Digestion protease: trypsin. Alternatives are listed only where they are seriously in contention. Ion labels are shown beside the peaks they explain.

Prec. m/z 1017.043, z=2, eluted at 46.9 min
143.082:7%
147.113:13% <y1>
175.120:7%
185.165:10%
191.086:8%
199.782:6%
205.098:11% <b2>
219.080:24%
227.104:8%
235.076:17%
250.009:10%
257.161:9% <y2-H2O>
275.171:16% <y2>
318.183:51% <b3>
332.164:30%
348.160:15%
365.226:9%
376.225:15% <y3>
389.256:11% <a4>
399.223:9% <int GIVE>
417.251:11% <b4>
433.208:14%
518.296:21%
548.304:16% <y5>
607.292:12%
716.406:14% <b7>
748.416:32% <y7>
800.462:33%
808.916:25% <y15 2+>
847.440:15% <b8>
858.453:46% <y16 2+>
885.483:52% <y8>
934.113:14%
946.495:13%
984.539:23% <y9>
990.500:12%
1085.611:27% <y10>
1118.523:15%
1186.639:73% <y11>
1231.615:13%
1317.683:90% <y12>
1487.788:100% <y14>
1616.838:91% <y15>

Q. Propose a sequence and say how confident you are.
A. FGIVEGLMTTVHSITATQK
Certainty: 99%
Other possibilities: none found